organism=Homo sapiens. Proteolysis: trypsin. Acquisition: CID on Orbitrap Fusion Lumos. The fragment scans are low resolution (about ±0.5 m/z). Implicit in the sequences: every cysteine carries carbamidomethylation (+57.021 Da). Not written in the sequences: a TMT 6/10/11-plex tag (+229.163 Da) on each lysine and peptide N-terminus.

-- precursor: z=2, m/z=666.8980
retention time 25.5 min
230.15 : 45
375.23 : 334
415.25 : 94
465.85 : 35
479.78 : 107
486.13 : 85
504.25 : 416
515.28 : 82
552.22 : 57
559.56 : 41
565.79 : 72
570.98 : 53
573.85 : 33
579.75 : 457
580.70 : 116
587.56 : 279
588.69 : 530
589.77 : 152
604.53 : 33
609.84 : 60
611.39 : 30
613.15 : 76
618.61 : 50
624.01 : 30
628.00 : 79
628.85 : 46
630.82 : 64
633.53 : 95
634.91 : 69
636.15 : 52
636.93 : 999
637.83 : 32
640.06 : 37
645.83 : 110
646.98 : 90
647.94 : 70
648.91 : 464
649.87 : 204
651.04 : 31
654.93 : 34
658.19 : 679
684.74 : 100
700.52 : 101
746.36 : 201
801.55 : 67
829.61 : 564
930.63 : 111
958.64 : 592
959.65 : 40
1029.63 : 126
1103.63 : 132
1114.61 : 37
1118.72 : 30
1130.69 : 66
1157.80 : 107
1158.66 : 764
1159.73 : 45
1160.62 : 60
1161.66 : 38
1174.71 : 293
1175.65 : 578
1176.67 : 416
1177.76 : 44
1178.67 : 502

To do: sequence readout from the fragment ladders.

The 2+ precursor ion, m/z 666.8980, has neutral mass 1331.781 Da.

From the C-terminus, the y series, with water plus one proton (19.018) as its origin:
y(n) 375.23: +356.21 = a gap, not read here
y(n) 504.25: +129.02 = E
y(n) 746.36: +242.11 = perhaps E + L/I, or N + Q (order unknown)
How far from the last y ion to MH+? 586.43 = K(+229.16) with the terminal +229.16

Reading the b ions from the N-terminus, with a proton (1.007) as the start:
b1 587.56: +586.55 = K(+229.16) with the terminal +229.16
b2 700.52: +112.96 = L/I
b3 829.61: +129.09 = E
b4 958.64: +129.03 = E
b5 1029.63: +70.99 = A
b6 1158.66: +129.03 = E
How far from the last b ion to MH+ minus water? 156.12 = R

The spectrum matches KIEEAER, whose calculated mass is 1331.781 Da. The ladders do not distinguish L from I.

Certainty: fairly confident, 85%
Also possible: KLEEAER: doubtful, 15%
Fragment ions, taking the likeliest candidate:
y3: 375.23
b4^2: 479.78
y4: 504.25
b5^2: 515.28
a1: 559.56
b1: 587.56
precursor-H2O^2: 658.19
b2: 700.52
y6: 746.36
a3: 801.55
b3: 829.61
a4: 930.63
b4: 958.64
b4 iso1: 959.65
b5: 1029.63
a6: 1130.69
b6: 1158.66
b6 iso1: 1159.73